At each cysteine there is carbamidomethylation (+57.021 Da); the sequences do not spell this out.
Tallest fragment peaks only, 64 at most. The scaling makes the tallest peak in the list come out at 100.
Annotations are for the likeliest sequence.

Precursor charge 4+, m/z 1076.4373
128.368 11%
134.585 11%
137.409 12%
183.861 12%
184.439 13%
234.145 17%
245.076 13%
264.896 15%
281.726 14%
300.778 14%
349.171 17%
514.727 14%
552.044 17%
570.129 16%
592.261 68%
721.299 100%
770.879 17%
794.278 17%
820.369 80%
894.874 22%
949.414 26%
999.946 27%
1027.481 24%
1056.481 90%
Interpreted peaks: 234.145 y2+ | 349.171 y3+ | 592.261 y5+ | 721.299 y6+ | 820.369 y7+ | 949.414 y8+ | 894.874 b17++ | 999.946 b19++ | 1056.481 b20++ | 245.076 int ED
Call: [Acetyl]-AGEGDQQDAAHNMGNHLPLLPAES[Phospho]EEEDEM[Oxidation]EVEDQDSK
P(correct): 0.60

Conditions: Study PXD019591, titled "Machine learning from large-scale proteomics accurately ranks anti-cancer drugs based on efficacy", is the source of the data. Taxon: Homo sapiens. Protein cleavage by trypsin. Analysis was carried out on Q Exactive Plus.